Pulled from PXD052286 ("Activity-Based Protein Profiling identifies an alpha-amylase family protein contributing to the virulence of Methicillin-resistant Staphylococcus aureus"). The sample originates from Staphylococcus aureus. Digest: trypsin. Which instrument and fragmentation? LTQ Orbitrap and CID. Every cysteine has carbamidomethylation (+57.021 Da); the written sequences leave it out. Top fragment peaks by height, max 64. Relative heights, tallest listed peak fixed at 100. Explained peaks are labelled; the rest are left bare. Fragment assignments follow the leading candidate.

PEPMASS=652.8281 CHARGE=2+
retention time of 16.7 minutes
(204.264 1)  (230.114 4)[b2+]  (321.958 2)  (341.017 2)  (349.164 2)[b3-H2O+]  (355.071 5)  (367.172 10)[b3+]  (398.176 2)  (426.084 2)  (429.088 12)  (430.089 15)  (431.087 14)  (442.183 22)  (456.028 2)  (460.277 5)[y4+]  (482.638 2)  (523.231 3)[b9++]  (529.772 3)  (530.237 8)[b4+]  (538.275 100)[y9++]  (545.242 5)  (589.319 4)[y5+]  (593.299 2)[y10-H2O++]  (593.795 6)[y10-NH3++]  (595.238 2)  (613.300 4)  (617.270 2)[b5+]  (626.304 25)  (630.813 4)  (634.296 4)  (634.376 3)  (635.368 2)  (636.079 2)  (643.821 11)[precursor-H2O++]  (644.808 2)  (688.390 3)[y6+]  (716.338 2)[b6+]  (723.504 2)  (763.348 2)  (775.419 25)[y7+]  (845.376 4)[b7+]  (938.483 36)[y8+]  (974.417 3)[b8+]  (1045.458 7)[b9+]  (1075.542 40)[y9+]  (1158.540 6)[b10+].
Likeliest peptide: TQHYSVEEAIK
Assignment confidence: high, 99%
Runners-up: -
Mods: none; Elemental formula: C57H89N15O20; Monoisotopic mass: 1303.6408 Da; Precursor mass error: +0.6 ppm; Share of listed intensity explained: 67%; Bond coverage: 9 of 10; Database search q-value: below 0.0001; From protein: Large ribosomal subunit protein uL1 (rplA, P66091); Protein's organism: Staphylococcus aureus; Neutral mass: 1303.642 Da